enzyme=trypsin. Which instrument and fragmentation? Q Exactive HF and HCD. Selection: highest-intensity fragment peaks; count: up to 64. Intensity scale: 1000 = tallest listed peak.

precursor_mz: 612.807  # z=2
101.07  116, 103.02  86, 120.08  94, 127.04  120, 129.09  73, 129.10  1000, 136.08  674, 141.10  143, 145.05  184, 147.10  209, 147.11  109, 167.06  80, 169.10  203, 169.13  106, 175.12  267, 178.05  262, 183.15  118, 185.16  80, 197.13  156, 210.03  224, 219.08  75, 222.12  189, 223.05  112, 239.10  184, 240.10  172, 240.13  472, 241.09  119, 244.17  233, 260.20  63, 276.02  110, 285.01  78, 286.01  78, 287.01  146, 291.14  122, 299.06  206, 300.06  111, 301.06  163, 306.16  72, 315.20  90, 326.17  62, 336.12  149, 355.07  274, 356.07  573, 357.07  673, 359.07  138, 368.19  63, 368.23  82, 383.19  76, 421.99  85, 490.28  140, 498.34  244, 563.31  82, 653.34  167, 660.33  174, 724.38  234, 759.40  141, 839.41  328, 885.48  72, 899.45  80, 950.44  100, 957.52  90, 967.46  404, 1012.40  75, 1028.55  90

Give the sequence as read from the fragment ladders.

Since the precursor at m/z 612.807 has charge 2+, its neutral mass is 1223.599 Da.

Take water plus a proton (19.018) as the start and read the y series from the C-terminus:
y1 175.12: +156.10 = R
y2 306.16: +131.04 = M
y4 490.28: +184.12 = a gap, perhaps A + L/I
y5 653.34: +163.06 = Y
y6 724.38: +71.04 = A
y7 839.41: +115.03 = D
y8 967.46: +128.05 = Q
Between the last y ion and the whole peptide (MH+): 257.15 = a gap, perhaps E + K, or R + T

Result: (257.15 Da)QDAY(184.12 Da)MR, incomplete where a mass is shown.

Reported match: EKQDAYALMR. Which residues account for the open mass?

EK accounts for the 257.15 gap (calc. 257.138).
AL accounts for the 184.12 gap (calc. 184.121).
Calculated mass 1223.597 Da; observed 1223.599 Da.

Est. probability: 99%
Interpreted peaks:
  175.12 y1
  306.16 y2
  490.28 y4
  653.34 y5
  724.38 y6
  839.41 y7
  967.46 y8
  950.44 y8-NH3
  240.13 b2-H2O
  368.19 b3-H2O
  101.07 imm Q
  136.08 imm Y